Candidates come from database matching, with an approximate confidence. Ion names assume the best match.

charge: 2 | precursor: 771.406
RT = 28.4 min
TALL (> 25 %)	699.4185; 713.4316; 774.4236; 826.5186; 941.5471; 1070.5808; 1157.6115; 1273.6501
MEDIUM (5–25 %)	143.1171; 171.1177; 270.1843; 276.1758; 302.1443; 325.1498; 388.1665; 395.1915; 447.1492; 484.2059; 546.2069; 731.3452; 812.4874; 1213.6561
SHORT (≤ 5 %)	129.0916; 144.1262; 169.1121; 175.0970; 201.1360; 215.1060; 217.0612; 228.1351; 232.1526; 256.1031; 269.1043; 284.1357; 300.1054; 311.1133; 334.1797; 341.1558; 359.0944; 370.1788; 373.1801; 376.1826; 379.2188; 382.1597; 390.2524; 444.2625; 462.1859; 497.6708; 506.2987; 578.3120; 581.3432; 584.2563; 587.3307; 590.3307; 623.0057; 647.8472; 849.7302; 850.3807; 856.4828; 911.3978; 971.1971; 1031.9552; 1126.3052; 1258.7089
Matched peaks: {"699.4185": "y6+", "812.4874": "y7+ +L", "941.5471": "y8+ +D[+14.0157]", "1070.5808": "y9+ +E", "1157.6115": "y10+ +S", "270.1843": "b3+ +GIV", "143.1171": "a2+"}
Top candidate: GIVDSED[+14.0157]LPLNISR
Posterior probability: 0.25
Lower-ranked matches: GIVDSEDLPLNISR[+14.0157] - 0.10; something unlisted - 0.65

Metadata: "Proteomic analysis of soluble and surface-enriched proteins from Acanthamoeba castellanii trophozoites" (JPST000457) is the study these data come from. Sample details: organism: Acanthamoeba castellanii; material: trophozoite cells; method: SDS-PAGE gel bands, nanoESI LC-MS/MS. The enzyme used for digestion was trypsin.